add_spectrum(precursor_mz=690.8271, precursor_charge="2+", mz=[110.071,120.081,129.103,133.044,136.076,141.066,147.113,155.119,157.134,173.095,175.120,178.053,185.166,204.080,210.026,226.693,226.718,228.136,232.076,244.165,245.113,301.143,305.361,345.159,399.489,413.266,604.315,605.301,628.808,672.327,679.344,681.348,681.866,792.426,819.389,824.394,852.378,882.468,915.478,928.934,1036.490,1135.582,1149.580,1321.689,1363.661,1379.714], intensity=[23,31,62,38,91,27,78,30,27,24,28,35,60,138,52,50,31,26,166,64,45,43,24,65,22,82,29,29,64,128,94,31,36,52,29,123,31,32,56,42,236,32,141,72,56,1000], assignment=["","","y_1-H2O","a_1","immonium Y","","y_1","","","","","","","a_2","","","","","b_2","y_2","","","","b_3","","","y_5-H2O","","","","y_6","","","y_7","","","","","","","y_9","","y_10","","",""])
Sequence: C(cam)AIDELGTNYPK
Estimated confidence: 0.99
Modifications: carbamidomethylation on C1
Calculated monoisotopic mass: 1379.6391 Da
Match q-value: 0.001
Source protein: SAP30-binding protein (SAP30BP, Q9UHR5)
Position in protein: 172-183
Taxon: Homo sapiens
Neutral mass: 1379.640 Da
Stretches of unproven order: C1-A2, D4-E5, G7-Y10

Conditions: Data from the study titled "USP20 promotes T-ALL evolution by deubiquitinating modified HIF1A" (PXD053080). Taxon: Homo sapiens. Conditions of this sample: material: cell lysate immunoprecipitate; genotype: USP20-Flag overexpression; treatment: control IgG pull-down. The peptides result from digestion with trypsin. Acquisition was done on Orbitrap Exploris 480. Charge deconvolution was applied to those fragments whose charge was readable.